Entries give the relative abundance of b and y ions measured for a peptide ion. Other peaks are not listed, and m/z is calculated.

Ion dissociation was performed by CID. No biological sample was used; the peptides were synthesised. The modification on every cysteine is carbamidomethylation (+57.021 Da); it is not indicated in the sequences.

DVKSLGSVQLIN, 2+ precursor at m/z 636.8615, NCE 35
215.103 1 b2
246.145 7 y2
343.198 5 b3
359.229 6 y3
430.230 3 b4
457.751 4 b9(2+)
487.287 27 y4
514.293 46 b10(2+)
529.814 12 y10(2+)
543.314 17 b5
570.835 100 b11(2+)
579.348 5 y11(2+)
586.356 7 y5
600.335 8 b6
673.388 4 y6
687.367 7 b7
730.409 16 y7
786.436 28 b8
843.493 3 y8
914.494 17 b9
930.525 13 y9
1027.578 31 b10
1058.620 4 y10
1140.662 22 b11

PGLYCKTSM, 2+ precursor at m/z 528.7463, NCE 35
150.058 4 y1
155.081 20 b2
237.090 34 y2
268.166 58 b3
313.635 7 y5(2+)
338.138 11 y3
360.181 3 b6(2+)
395.167 5 y6(2+)
410.705 13 b7(2+)
431.229 45 b4
451.709 11 y7(2+)
454.221 49 b8(2+)
466.233 33 y4
480.220 4 y8(2+)
591.260 42 b5
626.264 80 y5
719.354 68 b6
789.327 100 y6
820.402 24 b7
902.411 36 y7
907.434 21 b8
959.432 45 y8

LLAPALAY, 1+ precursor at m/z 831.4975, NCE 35
253.118 1 y2
366.202 3 y3
395.265 3 b4
437.239 3 y4
466.302 16 b5
534.292 100 y5
579.386 58 b6
605.329 32 y6
650.424 90 b7
718.413 1 y7

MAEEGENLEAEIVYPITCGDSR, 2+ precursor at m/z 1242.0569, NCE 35
594.230 2 y5
695.278 7 y6
874.361 2 b8
905.415 100 y8
1003.404 3 b9
1068.478 77 y9
1074.441 3 b10
1167.546 25 y10
1203.483 8 b11
1280.630 14 y11
1316.568 11 b12
1409.673 6 y12
1415.636 28 b13
1480.710 8 y13
1578.699 28 b14
1609.753 5 y14
1722.837 1 y15
1788.836 2 b16
1836.880 1 y16

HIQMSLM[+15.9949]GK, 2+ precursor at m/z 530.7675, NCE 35
204.134 3 y2
251.150 46 b2
351.170 4 y3
379.209 3 b3
462.238 5 y8(2+)
464.254 3 y4
510.249 5 b4
551.286 9 y5
597.281 2 b5
682.326 21 y6
710.365 4 b6
810.385 100 y7
857.401 11 b7
914.422 5 b8
923.469 23 y8

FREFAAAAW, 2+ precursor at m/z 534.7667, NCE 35
205.097 31 y1
276.134 19 y2
304.177 1 b2
347.171 7 y3
397.203 4 b7(2+)
418.208 9 y4
433.219 19 b3
489.246 2 y5
580.288 2 b4
651.325 6 b5
722.362 16 b6
793.399 35 b7
864.436 100 b8

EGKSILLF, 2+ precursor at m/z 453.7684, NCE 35
166.086 100 y1
279.170 35 y2
371.229 14 b7(2+)
392.254 7 y3
515.282 3 b5
592.370 3 y5
628.366 10 b6
741.451 32 b7

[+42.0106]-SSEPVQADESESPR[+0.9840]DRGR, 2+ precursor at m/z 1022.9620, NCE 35
346.124 7 b3
388.242 100 y3
443.177 4 b4
503.268 73 y4
542.246 17 b5
595.281 78 y10(2+)
652.795 9 y11(2+)
660.354 13 y5
670.304 9 b6
741.341 44 b7
752.343 6 y13(2+)
757.406 5 y6
801.877 40 y14(2+)
829.345 56 b15(2+)
844.438 11 y7
850.403 95 y15(2+)
856.368 34 b8
907.395 2 b16(2+)
914.925 48 y16(2+)
935.906 12 b17(2+)
958.441 25 y17(2+)
973.481 25 y8
985.411 42 b9
1060.513 14 y9
1072.443 7 b10
1189.556 28 y10
1201.485 3 b11
1288.518 25 b12
1385.570 7 b13
1542.655 2 b14
1657.682 4 b15
1699.799 2 y15
1813.783 6 b16
1828.842 5 y16

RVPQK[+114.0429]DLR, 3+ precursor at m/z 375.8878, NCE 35
128.592 2 b2(2+)
175.119 15 y1
241.148 9 b4(2+)
256.177 61 b2
288.203 100 y2
323.188 23 y4(2+)
353.230 8 b3
362.217 43 b5(2+)
403.230 71 y3
419.730 71 b6(2+)
435.743 44 y6(2+)
476.272 11 b7(2+)
481.288 37 b4
485.277 4 y7(2+)
645.368 20 y4
773.426 2 y5

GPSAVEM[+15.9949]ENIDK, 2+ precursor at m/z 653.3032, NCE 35
242.114 5 b3
262.140 16 y2
313.151 7 b4
375.224 8 y3
412.219 19 b5
489.267 16 y4
497.232 4 y8(2+)
532.750 1 y9(2+)
541.262 9 b6
576.266 6 y10(2+)
618.309 13 y5
624.792 6 y11(2+)
688.297 4 b7
765.345 30 y6
817.340 7 b8
894.387 100 y7
931.383 5 b9
993.456 51 y8
1044.467 15 b10
1064.493 23 y9
1151.525 15 y10
1159.494 14 b11

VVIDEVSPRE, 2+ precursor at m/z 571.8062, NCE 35
199.144 17 b2
304.162 3 y2
312.228 10 b3
358.682 2 y6(2+)
401.214 54 y3
416.196 2 y7(2+)
427.255 9 b4
472.738 33 y8(2+)
488.246 100 y4
498.280 16 b9(2+)
522.272 4 y9(2+)
556.298 31 b5
587.315 36 y5
655.366 44 b6
716.357 17 y6
742.398 20 b7
831.384 46 y7
839.451 2 b8
944.468 78 y8
995.552 2 b9
1043.537 1 y9